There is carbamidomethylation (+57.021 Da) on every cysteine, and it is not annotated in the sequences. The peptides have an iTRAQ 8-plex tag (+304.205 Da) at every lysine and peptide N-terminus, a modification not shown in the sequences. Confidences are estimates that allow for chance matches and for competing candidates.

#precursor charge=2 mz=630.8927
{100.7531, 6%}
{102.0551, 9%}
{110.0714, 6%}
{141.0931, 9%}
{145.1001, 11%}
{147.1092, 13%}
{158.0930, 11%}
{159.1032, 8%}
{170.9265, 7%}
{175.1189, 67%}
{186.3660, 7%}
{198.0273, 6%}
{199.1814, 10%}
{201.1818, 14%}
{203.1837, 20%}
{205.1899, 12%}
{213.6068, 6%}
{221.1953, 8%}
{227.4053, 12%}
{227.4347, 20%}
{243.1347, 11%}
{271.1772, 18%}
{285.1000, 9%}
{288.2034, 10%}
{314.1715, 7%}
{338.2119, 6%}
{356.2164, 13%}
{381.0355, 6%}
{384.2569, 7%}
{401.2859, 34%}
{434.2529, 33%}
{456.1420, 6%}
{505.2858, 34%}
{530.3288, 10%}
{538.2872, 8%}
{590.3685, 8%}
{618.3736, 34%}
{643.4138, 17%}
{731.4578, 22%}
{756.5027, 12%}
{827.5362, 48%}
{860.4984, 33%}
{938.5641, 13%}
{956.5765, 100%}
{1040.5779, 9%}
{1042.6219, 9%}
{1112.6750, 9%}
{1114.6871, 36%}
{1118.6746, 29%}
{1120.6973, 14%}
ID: EALLELLR
Estimated confidence: 99%
Calculated monoisotopic mass: 1259.7756 Da | Measured neutral mass: 1259.771 Da | Residues whose order the peaks leave open: none
Matched peaks: 175.1189 (y1 +R); 288.2034 (y2 +L); 401.2859 (y3 +L); 530.3288 (y4 +E); 643.4138 (y5 +L); 756.5027 (y6 +L); 827.5362 (y7 +A); 434.2529 (b1 +E); 505.2858 (b2 +A); 618.3736 (b3 +L); 731.4578 (b4 +L); 860.4984 (b5 +E); 158.0930 (y1-NH3); 271.1772 (y2-NH3); 384.2569 (y3-NH3); 243.1347 (internal LE); 356.2164 (internal LLE); 102.0551 (E immonium)

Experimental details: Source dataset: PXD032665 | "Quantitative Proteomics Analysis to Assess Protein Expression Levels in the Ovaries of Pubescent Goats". Organism of origin: Capra hircus. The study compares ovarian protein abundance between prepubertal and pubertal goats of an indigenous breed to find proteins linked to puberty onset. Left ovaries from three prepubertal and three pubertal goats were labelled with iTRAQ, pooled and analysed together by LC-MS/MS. Recorded for this sample: strain: Anhui white goat; material: ovary; itraq mix: prepubertal and pubertal ovaries. Proteins were cut into peptides with trypsin. Mass spectrometer used: Q Exactive HF.